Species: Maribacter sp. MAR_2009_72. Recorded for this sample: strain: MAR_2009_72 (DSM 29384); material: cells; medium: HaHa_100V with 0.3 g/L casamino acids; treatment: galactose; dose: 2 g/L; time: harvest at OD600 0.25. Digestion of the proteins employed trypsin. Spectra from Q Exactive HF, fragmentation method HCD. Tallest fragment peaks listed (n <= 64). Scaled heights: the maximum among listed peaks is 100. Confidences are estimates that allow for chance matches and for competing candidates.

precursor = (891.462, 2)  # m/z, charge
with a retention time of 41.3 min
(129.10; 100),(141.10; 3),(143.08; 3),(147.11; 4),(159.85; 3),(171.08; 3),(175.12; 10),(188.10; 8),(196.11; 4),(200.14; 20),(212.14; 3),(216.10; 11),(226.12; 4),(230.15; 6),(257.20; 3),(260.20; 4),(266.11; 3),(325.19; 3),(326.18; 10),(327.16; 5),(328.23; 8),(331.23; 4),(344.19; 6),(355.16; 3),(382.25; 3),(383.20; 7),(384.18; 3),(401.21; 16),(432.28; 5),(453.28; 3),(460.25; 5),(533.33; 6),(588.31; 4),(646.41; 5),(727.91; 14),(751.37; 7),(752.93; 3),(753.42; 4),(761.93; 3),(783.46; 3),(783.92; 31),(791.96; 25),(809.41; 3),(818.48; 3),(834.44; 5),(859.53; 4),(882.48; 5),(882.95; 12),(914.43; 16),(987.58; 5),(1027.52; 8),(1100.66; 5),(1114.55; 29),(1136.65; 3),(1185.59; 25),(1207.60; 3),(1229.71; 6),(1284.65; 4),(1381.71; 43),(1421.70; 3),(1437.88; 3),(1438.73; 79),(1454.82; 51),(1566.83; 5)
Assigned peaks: 175.12: y(1) +R, 460.25: y(4) +GLD, 588.31: y(5) +Q, 751.37: y(6) +Y, 914.43: y(7) +Y, 1027.52: y(8) +I, 1114.55: y(9) +S, 1185.59: y(10) +A, 1284.65: y(11) +V, 1381.71: y(12) +P, 1438.73: y(13) +G, 1566.83: y(14) +K, 783.92: y(14) 2+, 834.44: y(15) 2+ +T, 216.10: b(2) +NT, 344.19: b(3) +K, 401.21: b(4) +G, 1421.70: y(13)-NH3, 326.18: b(3)-H2O, 327.16: b(3)-NH3, 383.20: b(4)-H2O, 384.18: b(4)-NH3, 188.10: a(2), 882.95: prec-NH3 2+, 212.14: int TK-H2O, 230.15: int TK, 325.19: int GPVA, 382.25: int KGPV
What it could be:
1. NTKGPVASIYYQGLDR, probability 0.99
Mods: none
Monoisotopic mass: 1780.9108 Da
Observed mass: 1780.909 Da
Likely co-fragmented peptide: AKKPQELQNVLTTALK (2+, m/z 891.53): 147.11: y(1), 200.14: b(2), 260.20: y(2), 328.23: b(3), 331.23: y(3), 432.28: y(4), 533.33: y(5), 646.41: y(6), 987.58: y(9), 1100.66: y(10), 1136.65: b(10), 1229.71: y(11), 1454.82: y(13)